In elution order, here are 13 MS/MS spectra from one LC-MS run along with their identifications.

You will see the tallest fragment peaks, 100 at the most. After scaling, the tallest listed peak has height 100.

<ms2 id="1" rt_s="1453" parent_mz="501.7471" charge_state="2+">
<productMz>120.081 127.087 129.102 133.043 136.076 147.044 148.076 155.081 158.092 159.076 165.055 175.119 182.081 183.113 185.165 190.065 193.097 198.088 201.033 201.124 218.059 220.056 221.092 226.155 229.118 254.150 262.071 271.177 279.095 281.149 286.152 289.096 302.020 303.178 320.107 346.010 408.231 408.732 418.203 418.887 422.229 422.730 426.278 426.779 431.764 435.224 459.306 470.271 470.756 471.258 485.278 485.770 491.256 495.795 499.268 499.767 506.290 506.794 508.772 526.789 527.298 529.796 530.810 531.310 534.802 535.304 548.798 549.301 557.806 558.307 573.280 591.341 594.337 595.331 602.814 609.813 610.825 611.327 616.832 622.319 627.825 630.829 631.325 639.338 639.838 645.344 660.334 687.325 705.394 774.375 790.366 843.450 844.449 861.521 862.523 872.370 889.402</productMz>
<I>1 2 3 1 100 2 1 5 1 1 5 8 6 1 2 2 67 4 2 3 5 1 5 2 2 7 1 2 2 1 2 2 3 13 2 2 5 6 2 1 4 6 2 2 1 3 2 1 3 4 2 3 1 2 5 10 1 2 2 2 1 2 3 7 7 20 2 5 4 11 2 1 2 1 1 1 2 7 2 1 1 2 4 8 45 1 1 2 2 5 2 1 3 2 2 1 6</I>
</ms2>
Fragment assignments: y1-NH3 (158.092), y1 (175.119), a2 (201.124), b2 (229.118), y2-NH3 (286.152), y2 (303.178), y3 (418.203), y5 (660.334), y6 (774.375), y7-NH3 (872.370), y7 (889.402)
Match: IDNEIDQR
Match confidence: 90%
Other candidates: none in contention
Bond coverage: 6 of 7
Measured neutral mass: 1001.480 Da

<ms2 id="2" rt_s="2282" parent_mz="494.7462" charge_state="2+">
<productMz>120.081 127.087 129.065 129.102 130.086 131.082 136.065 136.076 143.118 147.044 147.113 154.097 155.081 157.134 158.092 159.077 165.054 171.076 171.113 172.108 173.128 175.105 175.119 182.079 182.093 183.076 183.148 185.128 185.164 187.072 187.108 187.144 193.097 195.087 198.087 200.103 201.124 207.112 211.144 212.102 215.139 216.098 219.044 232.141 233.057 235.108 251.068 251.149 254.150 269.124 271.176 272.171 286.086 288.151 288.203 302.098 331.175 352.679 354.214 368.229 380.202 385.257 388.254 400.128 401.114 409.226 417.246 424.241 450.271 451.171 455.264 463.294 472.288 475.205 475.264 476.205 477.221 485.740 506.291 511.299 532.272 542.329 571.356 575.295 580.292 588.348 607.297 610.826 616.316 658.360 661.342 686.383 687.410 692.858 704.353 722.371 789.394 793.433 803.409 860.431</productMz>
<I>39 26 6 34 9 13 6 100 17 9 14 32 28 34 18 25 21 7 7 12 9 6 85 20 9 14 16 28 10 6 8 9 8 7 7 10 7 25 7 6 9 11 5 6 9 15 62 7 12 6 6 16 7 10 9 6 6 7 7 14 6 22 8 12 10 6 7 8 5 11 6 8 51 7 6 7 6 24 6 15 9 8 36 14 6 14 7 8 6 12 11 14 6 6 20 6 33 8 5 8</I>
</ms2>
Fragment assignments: y1-NH3 (158.092), a2 (172.108), y1 (175.119), b2-H2O (182.093), b2-NH3 (183.076), b2 (200.103), y2-NH3 (271.176), b3-NH3 (286.086), y2 (288.203), y3-NH3 (368.229), y3 (385.257), b4-H2O (400.128), b4-NH3 (401.114), y4-NH3 (455.264), y4 (472.288), precursor-H2O^2 (485.740), y5 (571.356), y6 (686.383), y7 (789.394), y8 (860.431)
Match: QACDVSPLR
Match confidence: 90%
Other candidates: none in contention
Measured neutral mass: 987.478 Da

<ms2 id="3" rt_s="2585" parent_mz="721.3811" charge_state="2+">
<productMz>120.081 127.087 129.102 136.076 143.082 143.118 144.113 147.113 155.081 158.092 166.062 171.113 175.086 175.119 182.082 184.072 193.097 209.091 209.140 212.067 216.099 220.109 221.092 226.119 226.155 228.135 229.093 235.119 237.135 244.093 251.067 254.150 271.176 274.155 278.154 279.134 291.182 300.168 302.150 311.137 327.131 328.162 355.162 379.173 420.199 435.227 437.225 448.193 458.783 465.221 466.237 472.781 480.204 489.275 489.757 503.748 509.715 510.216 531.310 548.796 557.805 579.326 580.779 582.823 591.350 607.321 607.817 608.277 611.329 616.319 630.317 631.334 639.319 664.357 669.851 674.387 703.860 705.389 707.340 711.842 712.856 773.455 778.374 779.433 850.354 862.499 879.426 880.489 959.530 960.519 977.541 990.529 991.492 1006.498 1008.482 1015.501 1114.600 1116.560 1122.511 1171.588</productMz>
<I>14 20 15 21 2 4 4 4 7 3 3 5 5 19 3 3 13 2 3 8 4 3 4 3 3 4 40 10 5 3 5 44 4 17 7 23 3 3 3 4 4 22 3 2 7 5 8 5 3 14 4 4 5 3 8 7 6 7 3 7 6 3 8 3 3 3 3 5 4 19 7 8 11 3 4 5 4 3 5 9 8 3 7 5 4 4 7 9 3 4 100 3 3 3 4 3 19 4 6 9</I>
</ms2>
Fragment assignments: Y immonium (136.076), y1-NH3 (158.092), y1 (175.119), b2-NH3 (212.067), b2 (229.093), a3 (300.168), b3-NH3 (311.137), b3 (328.162), a4 (437.225), b4-NH3 (448.193), b4 (465.221), y4 (466.237), y9^2 (489.275), y10-H2O^2 (548.796), y10^2 (557.805), y5 (579.326), y12^2 (664.357), y7 (779.433), y8 (880.489), y9-H2O (959.530), y9-NH3 (960.519), y9 (977.541), y10 (1114.600)
Match: NNVHPTSIIAGYR
Match confidence: 99%
Other candidates: none in contention
Bond coverage: 9 of 12
Measured neutral mass: 1440.748 Da

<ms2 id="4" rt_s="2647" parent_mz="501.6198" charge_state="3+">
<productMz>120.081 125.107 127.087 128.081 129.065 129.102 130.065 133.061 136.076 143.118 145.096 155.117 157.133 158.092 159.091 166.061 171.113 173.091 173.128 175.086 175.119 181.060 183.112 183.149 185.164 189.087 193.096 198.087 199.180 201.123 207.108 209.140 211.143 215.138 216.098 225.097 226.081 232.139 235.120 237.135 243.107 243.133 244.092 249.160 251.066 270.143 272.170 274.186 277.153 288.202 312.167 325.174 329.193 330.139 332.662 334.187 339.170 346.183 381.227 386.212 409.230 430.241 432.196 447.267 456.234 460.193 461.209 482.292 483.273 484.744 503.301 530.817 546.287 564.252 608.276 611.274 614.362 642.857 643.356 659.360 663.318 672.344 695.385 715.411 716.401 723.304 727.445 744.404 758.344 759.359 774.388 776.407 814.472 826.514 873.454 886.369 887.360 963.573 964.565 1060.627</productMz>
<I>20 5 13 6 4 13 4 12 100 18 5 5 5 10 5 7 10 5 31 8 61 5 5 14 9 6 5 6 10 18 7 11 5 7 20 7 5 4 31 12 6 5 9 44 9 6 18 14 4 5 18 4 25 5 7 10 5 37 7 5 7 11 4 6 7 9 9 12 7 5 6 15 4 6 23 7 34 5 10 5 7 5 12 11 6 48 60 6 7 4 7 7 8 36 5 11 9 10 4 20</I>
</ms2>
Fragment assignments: y1-NH3 (158.092), a2 (173.128), y1 (175.119), b2-H2O (183.112), b2 (201.123), y4-NH3^2 (207.108), y2 (232.139), internal ATP (270.143), y3-NH3 (312.167), y3 (329.193), internal SQN (330.139), internal PHV (334.187), b6^2 (339.170), y4 (430.241), y9^2 (482.292), y10^2 (530.817), y6 (614.362), y12-H2O^2 (642.857), y12-NH3^2 (643.356), y13^2 (695.385), y7 (727.445), b7 (776.407), y8 (826.514), y9 (963.573), y10 (1060.627)
Match: LSQNPHVLIATPGR
Match confidence: 99%
Other candidates: none in contention
Bond coverage: 11 of 13
Measured neutral mass: 1501.838 Da

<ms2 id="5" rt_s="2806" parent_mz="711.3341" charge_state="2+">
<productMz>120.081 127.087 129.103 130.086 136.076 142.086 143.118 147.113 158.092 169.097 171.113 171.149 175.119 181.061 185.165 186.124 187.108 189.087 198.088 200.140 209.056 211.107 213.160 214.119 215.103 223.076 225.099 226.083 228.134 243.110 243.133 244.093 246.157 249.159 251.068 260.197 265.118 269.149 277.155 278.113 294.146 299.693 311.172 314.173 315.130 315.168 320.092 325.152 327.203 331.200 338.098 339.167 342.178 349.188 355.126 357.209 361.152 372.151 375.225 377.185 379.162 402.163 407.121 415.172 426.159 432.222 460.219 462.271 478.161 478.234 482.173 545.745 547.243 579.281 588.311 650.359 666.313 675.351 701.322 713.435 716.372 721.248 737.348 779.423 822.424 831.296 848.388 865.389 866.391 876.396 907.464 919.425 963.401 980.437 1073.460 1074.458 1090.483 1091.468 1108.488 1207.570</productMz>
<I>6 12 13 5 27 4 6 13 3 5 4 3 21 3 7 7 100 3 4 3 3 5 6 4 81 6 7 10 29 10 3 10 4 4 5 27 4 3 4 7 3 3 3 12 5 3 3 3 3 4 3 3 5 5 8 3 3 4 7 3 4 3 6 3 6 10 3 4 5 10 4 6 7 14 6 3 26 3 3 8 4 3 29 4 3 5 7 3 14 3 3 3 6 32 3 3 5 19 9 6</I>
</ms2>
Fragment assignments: y1-H2O (129.103), y1-NH3 (130.086), y1 (147.113), a2 (187.108), internal ST (189.087), internal VQ-CO (200.140), b2 (215.103), internal NE-H2O (226.083), internal VQ (228.134), internal QN (243.110), internal NE (244.093), y2 (260.197), b3 (314.173), internal NEA (315.130), internal TCD (320.092), internal VVQ (327.203), internal VQN (342.178), internal QNE (372.151), y3 (375.225), internal NEAS (402.163), internal STCD (407.121), y4-H2O (460.219), y4 (478.234), y10-H2O^2 (545.745), y5 (579.281), y6 (666.313), y7 (737.348), y8-H2O (848.388), y8 (866.391), y9-NH3 (963.401), y9 (980.437), y10-H2O (1090.483), y10-NH3 (1091.468), y10 (1108.488), y11 (1207.570)
Match: DVVQNEASTCDLK
Match confidence: 90%
Other candidates: none in contention
Measured neutral mass: 1420.654 Da

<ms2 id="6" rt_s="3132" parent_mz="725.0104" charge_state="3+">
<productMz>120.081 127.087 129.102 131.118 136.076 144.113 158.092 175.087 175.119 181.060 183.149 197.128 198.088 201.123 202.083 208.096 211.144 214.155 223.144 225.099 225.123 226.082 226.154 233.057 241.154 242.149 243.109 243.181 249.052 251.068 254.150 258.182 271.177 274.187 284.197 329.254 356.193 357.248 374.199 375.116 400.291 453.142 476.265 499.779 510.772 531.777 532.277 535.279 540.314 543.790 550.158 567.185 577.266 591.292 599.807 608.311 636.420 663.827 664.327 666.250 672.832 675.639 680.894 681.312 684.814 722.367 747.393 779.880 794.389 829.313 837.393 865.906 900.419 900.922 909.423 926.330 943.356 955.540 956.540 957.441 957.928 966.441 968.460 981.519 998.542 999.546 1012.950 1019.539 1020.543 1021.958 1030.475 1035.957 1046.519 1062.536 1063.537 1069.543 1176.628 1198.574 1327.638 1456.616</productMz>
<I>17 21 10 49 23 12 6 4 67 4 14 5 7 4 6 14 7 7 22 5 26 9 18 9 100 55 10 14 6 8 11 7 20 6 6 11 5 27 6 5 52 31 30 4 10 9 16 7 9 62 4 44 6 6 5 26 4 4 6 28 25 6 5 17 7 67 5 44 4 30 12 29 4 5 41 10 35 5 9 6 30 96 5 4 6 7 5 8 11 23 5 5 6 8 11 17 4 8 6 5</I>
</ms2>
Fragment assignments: y1-NH3 (158.092), y1 (175.119), internal PL-CO (183.149), internal NS (202.083), internal PL (211.144), a2 (214.155), b2-NH3 (225.123), b2 (242.149), internal QN (243.109), y2 (274.187), b3 (356.193), y6^2 (374.199), internal SGDD (375.116), y4 (476.265), y9-NH3^2 (535.279), y9^2 (543.790), y5 (591.292), y10^2 (608.311), y11-H2O^2 (663.827), y11-H2O^2 iso1 (664.327), y11^2 (672.832), y12^2 (722.367), y6 (747.393), y13^2 (779.880), y14^2 (837.393), y15^2 (865.906), y16-H2O^2 (900.419), y16-H2O^2 iso1 (900.922), y16^2 (909.423), y17-H2O^2 (957.441), y17-NH3^2 (957.928), y17^2 (966.441), y18-NH3^2 (1021.958), y18^2 (1030.475), y9-NH3 (1069.543), y11-NH3 (1327.638)
Match: IQNSGDDVEEPLERDCVVR
Match confidence: 90%
Other candidates: none in contention
Measured neutral mass: 2172.009 Da

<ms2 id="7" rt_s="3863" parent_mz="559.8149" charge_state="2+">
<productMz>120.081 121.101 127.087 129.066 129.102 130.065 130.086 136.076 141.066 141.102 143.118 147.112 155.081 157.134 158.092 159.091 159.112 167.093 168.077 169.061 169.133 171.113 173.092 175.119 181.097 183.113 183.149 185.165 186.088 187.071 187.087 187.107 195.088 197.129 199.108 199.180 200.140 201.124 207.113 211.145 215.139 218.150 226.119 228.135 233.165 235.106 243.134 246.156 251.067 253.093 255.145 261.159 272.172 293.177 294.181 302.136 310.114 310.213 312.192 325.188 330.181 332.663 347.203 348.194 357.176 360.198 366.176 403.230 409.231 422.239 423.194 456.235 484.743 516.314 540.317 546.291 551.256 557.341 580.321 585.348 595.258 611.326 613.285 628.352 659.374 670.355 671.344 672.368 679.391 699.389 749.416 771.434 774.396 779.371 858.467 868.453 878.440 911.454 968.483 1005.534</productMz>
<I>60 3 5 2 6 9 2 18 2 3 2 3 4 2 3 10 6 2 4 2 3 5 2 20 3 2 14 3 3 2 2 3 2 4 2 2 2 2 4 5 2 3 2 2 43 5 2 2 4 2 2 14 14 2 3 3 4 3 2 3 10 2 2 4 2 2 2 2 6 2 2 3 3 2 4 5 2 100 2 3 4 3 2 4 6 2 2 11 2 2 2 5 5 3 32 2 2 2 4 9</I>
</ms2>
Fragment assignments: F immonium (120.081), internal TA-H2O (155.081), y1-NH3 (158.092), internal SV-CO (159.112), internal TA (173.092), y1 (175.119), internal PL-CO (183.149), internal SV (187.107), internal LT-H2O (197.129), internal FS-CO (207.113), internal PL (211.145), internal LT (215.139), a2 (233.165), internal FS (235.106), y2 (246.156), b2 (261.159), internal PLT-H2O (294.181), internal SVD (302.136), internal PLT (312.192), b3-H2O (330.181), y3 (347.203), b3 (348.194), y5-NH3 (540.317), y5 (557.341), y6 (672.368), y7 (771.434), y8 (858.467), y9 (1005.534)
Match: IFSVDPLTAR
Match confidence: 99%
Other candidates: none in contention
Bond coverage: 8 of 9
Measured neutral mass: 1117.615 Da

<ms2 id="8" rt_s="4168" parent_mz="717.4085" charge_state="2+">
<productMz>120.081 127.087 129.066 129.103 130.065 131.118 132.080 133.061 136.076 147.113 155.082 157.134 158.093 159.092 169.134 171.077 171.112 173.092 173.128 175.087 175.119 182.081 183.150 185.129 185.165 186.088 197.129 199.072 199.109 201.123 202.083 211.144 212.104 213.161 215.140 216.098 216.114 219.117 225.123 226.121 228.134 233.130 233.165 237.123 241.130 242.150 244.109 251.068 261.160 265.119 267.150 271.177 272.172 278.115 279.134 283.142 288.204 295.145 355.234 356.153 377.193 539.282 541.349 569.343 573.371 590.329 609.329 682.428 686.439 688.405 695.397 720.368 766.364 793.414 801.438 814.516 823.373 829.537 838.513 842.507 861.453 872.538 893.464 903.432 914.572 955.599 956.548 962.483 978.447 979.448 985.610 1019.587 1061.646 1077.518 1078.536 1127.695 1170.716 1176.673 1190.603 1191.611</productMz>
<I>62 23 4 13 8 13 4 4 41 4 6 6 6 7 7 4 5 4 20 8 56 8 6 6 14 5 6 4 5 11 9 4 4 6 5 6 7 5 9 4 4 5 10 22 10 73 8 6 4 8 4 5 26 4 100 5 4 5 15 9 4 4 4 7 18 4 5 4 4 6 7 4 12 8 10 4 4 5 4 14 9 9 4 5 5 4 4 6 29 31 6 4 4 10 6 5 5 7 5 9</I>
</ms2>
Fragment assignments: F immonium (120.081), y1-NH3 (158.093), y1 (175.119), b2-NH3 (241.130), y2-NH3 (271.177), y2 (288.204), b3-NH3 (356.153), y5 (573.371), y6 (688.405), b7 (861.453), y8 (914.572), b8 (962.483), y9 (1061.646), y10 (1176.673)
Match: TRDFLIDTLALR
Match confidence: 99%
Other candidates: none in contention
Bond coverage: 8 of 11
Measured neutral mass: 1432.802 Da

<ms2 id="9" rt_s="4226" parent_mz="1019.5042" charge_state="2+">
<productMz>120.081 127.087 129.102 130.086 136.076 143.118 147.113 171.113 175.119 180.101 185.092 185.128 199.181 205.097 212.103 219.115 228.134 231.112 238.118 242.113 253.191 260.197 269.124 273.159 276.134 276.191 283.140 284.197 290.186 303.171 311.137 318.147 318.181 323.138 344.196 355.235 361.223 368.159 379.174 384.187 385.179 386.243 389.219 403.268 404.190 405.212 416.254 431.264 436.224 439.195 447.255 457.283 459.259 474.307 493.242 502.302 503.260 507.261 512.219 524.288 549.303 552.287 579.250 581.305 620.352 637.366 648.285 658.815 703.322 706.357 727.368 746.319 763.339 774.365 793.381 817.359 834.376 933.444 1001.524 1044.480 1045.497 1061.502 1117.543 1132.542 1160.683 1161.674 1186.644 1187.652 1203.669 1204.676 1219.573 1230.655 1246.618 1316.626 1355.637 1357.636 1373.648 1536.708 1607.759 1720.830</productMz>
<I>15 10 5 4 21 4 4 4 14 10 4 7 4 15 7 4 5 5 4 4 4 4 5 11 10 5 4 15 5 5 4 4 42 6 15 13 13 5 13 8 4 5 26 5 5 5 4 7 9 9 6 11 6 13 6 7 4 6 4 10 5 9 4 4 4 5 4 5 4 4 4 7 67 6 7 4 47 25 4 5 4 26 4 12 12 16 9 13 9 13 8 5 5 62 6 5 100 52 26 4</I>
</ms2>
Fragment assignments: F immonium (120.081), Y immonium (136.076), internal GI-CO (143.118), internal GI (171.113), y1 (175.119), internal PS (185.092), internal LA (185.128), b2 (205.097), internal QV (228.134), internal GPS (242.113), internal GIL (284.197), a3 (290.186), internal YGP (318.147), b3 (318.181), internal GILA (355.235), y3 (379.174), internal PSAQ (384.187), a4 (403.268), internal LAYG (405.212), b4 (431.264), a5 (474.307), b5 (502.302), y5 (579.250), y13^2 (658.815), y7-NH3 (746.319), y7 (763.339), y8 (834.376), y9 (933.444), y10-NH3 (1044.480), y10 (1061.502), y11 (1132.542), y12 (1219.573), y13 (1316.626), y14-H2O (1355.637), y14 (1373.648), y15 (1536.708), y16 (1607.759), y17 (1720.830)
Match: FGILAYGPSAQVAPSAETCR
Match confidence: 90%
Other candidates: none in contention
Measured neutral mass: 2036.994 Da

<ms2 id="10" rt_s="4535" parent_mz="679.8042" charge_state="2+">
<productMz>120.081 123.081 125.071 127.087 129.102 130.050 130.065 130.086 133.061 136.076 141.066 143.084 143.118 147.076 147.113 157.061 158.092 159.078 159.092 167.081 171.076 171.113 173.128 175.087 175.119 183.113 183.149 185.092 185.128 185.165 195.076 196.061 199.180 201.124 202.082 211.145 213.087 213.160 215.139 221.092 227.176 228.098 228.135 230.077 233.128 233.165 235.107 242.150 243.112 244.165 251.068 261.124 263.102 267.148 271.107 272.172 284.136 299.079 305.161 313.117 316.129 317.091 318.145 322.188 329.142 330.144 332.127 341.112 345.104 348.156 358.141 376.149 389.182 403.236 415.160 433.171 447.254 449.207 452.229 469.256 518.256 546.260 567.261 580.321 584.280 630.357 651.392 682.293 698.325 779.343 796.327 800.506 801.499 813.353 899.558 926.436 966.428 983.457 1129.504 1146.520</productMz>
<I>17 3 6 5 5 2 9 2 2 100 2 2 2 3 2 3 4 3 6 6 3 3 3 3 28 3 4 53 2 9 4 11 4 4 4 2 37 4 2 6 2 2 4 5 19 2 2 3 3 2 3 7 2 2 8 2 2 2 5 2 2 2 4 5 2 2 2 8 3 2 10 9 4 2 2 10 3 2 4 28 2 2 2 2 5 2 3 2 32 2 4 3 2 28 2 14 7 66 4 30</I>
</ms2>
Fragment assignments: F immonium (120.081), Y immonium (136.076), internal GL-CO (143.118), y1-NH3 (158.092), internal GL (171.113), y1 (175.119), a2 (185.092), b2-H2O (195.076), internal DN-CO (202.082), b2 (213.087), internal YG (221.092), internal DN (230.077), internal PY-CO (233.128), internal DF-CO (235.107), internal PY (261.124), internal DF (263.102), y2-NH3 (305.161), internal PYG (318.145), y2 (322.188), internal DND (345.104), a3 (348.156), b3-H2O (358.141), b3 (376.149), b4-H2O (415.160), b4 (433.171), y3-NH3 (452.229), y3 (469.256), b5 (546.260), y4-NH3 (567.261), y4 (584.280), y5 (698.325), y6-NH3 (796.327), y6 (813.353), y7 (926.436), y8-NH3 (966.428), y8 (983.457), y9-NH3 (1129.504), y9 (1146.520)
Match: DPYGLDNDFFR
Match confidence: 99%
Other candidates: none in contention
Bond coverage: 9 of 10
Measured neutral mass: 1357.594 Da

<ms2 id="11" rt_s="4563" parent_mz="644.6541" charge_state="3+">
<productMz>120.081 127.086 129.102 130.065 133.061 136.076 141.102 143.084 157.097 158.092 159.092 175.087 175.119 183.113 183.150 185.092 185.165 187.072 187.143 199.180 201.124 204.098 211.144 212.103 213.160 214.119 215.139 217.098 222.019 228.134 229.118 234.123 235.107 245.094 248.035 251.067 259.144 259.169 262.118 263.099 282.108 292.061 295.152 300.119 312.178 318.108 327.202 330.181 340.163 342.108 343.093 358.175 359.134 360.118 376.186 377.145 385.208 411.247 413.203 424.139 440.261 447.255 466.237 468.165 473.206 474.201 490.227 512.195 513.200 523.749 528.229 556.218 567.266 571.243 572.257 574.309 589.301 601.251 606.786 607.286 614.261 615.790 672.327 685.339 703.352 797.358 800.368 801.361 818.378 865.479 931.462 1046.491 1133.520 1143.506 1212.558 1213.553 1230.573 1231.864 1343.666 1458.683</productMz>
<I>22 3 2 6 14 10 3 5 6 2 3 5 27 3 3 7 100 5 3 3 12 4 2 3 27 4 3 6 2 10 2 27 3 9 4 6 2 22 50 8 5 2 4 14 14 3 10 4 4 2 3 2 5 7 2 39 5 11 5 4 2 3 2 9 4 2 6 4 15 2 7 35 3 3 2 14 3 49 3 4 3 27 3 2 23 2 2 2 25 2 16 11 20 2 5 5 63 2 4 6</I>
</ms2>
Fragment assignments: F immonium (120.081), Y immonium (136.076), internal PS-CO (157.097), y1-NH3 (158.092), y1 (175.119), internal LP-CO (183.150), internal PS (185.092), a2 (185.165), internal DL-CO (201.124), internal LP (211.144), b2 (213.160), internal IN (228.134), internal DL (229.118), internal NF-CO (234.123), internal NF (262.118), internal PSD-H2O (282.108), y2-NH3 (295.152), internal PSD (300.119), y2 (312.178), b3 (327.202), internal FDL (376.186), internal NFD (377.145), y3 (411.247), internal DLPS (413.203), y7^2 (466.237), internal INFD (490.227), y8^2 (523.749), internal PSDID (528.229), y9^2 (567.266), y4 (574.309), b5 (589.301), y10-H2O^2 (606.786), y10-H2O^2 iso1 (607.286), y10^2 (615.790), y11^2 (672.327), y5-H2O (685.339), y5 (703.352), y6-H2O (800.368), y6-NH3 (801.361), y6 (818.378), y7 (931.462), y8 (1046.491), y9 (1133.520), y10-NH3 (1213.553), y10 (1230.573), y11 (1343.666), y12 (1458.683)
Match: VINFDLPSDIDEYVHR
Match confidence: 99%
Other candidates: none in contention
Bond coverage: 14 of 15
Measured neutral mass: 1930.940 Da

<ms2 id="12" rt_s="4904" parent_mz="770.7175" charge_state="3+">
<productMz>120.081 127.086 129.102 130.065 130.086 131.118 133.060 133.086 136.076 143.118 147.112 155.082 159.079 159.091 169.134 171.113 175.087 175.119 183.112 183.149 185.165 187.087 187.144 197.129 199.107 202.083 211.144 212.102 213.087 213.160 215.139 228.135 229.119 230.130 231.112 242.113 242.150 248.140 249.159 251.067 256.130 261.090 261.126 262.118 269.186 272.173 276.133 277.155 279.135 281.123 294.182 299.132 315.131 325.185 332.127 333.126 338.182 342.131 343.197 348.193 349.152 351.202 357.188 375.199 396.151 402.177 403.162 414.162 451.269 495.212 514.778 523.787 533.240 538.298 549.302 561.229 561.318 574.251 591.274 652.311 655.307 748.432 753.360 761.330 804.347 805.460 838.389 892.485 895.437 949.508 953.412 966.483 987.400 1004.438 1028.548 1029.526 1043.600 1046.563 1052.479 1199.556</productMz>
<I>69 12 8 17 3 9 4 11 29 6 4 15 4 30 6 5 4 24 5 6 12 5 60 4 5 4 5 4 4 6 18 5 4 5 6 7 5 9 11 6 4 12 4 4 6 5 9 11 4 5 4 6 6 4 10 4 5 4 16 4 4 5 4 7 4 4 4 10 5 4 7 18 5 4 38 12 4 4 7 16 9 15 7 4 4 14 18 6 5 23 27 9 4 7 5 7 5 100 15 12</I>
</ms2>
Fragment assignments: F immonium (120.081), Y immonium (136.076), y1 (175.119), internal GSG (202.083), internal PGS (242.113), a2 (249.159), b2 (277.155), internal AEN (315.131), b3 (348.193), internal SNF (349.152), internal NPDS (414.162), y3 (451.269), y10-H2O^2 (514.778), y10^2 (523.787), y4 (538.298), internal PDSNF (561.229), b5-NH3 (574.251), b5 (591.274), y6 (748.432), y7 (805.460), y8 (892.485), y9 (949.508), b9-NH3 (987.400), b9 (1004.438), y10-H2O (1028.548), y10-NH3 (1029.526), y10 (1046.563)
Match: IYAENPDSNFLPGSGPLSYLR
Match confidence: 99%
Other candidates: none in contention
Bond coverage: 12 of 20
Measured neutral mass: 2309.131 Da

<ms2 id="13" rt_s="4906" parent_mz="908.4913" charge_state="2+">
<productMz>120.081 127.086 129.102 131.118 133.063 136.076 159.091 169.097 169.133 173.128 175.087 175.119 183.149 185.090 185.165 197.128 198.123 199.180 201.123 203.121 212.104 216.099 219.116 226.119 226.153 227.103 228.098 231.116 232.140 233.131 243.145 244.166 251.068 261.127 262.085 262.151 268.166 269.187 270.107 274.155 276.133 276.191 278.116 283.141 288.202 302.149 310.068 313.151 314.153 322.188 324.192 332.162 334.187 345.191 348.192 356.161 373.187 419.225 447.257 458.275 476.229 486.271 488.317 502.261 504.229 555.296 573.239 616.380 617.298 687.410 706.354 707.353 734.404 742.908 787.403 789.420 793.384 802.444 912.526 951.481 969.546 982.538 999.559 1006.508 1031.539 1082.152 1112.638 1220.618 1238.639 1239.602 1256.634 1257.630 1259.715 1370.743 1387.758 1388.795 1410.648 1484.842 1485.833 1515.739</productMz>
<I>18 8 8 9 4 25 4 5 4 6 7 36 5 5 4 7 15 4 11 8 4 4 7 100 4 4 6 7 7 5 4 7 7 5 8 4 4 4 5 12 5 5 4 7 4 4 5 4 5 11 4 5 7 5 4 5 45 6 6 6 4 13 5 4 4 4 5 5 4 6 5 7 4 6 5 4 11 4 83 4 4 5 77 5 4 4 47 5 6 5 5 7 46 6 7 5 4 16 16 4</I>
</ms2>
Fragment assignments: F immonium (120.081), a2 (173.128), y1 (175.119), b2 (201.123), y2 (288.202), internal SPQ (313.151), b3-H2O (314.153), b3 (332.162), internal FLS (348.192), internal PQF (373.187), internal PQFL (486.271), y4 (488.317), internal MPQF (504.229), y5 (616.380), y6 (687.410), y13-NH3^2 (734.404), y13^2 (742.908), y8 (912.526), y9-NH3 (982.538), y9 (999.559), y10 (1112.638), y11 (1259.715), y12-NH3 (1370.743), y12 (1387.758), y13 (1484.842), y13 iso1 (1485.833)
Match: LSMPQFLSPQAQSLLR
Match confidence: 99%
Other candidates: none in contention
Bond coverage: 12 of 15
Measured neutral mass: 1814.968 Da

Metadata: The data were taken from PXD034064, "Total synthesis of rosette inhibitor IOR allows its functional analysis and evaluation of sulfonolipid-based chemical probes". The study examines the function and protein binding partners of the bacterial sulfonolipid IOR-1A, an inhibitor of rosette formation in the choanoflagellate Salpingoeca rosetta. Synthetic photoaffinity IOR probes were applied to live cells or lysates of S. rosetta and of the bacteria Algoriphagus machipongonensis and Echinicola pacifica. After UV crosslinking, probe-bound proteins were enriched and identified by chemical proteomics. The digestion used trypsin.